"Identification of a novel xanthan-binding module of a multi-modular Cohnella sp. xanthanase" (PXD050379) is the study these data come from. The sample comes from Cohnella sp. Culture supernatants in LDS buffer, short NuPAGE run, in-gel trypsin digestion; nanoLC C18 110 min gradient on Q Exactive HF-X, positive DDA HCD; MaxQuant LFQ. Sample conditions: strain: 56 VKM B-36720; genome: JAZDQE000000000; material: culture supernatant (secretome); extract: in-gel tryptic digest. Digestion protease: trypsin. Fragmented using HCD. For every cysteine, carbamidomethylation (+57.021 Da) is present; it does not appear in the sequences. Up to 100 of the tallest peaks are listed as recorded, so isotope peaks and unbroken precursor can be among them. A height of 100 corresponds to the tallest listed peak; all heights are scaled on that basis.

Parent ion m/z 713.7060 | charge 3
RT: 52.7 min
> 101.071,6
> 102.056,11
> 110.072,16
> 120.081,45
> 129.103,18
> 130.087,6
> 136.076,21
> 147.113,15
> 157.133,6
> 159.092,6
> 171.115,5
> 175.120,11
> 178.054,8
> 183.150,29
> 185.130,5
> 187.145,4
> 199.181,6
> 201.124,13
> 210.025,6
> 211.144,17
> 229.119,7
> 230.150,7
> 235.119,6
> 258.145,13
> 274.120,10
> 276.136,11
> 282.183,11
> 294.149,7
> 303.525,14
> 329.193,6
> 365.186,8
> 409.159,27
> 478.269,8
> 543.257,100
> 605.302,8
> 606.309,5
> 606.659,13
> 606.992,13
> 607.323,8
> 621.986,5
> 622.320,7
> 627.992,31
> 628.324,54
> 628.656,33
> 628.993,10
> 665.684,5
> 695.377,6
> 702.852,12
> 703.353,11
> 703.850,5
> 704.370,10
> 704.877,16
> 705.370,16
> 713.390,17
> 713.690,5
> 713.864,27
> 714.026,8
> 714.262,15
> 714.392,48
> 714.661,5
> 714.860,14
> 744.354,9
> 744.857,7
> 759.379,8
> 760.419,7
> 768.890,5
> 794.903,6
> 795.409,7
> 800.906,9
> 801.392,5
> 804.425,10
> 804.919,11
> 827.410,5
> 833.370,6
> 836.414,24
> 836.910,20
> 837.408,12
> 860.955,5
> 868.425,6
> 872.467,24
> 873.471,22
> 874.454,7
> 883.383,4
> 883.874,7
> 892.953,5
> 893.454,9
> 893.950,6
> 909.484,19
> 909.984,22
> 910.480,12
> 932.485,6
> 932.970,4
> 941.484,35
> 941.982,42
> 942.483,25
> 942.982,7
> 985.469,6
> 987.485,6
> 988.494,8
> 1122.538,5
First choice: SGLPIALHLDHGSTFDIAM(ox)K
Estimated probability: 99%
PTMs: oxidation on M19 | Elemental formula: C95H151N25O29S | Calculated mass: 2138.0830 Da | Explained intensity: 44% | Backbone bonds with an ion: 12 of 19 | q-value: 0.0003 | From protein: Class II fructose-1,6-bisphosphate aldolase (fba, A0ABT6TRJ3) | Order taken from the database: S1-G2, H8-D10, G12-D16
What each peak is: y1+ = 147.113, y2+ = 294.149, y3+ = 365.186, y4+ = 478.269, y9+ = 985.469, y10+ = 1122.538, y13++ = 744.354, y14++ = 800.906, y15++ = 836.414, y16++ = 892.953, y17++ = 941.484, y17+++ = 627.992, y18+++ = 665.684, b3+ = 258.145, y1-H2O+ = 129.103, y1-NH3+ = 130.087, y2-H2O+ = 276.136, y15-H2O++ = 827.410, y16-CH4SO++ = 860.955, y17-CH4SO++ = 909.484, y17-H2O++ = 932.485, y17-NH3++ = 932.970, a3+ = 230.150, internal PIA = 282.183, imm(H) = 110.072, imm(F) = 120.081, y17+++ M+1 = 628.324, y17+++ M+2 = 628.656, y17+++ M+3 = 628.993, y13++ M+1 = 744.857, y15++ M+1 = 836.910, y15++ M+2 = 837.408, y16++ M+1 = 893.454, y16++ M+2 = 893.950, y17-CH4SO++ M+1 = 909.984, y17-CH4SO++ M+2 = 910.480, y17++ M+1 = 941.982, y17++ M+2 = 942.483, y17++ M+3 = 942.982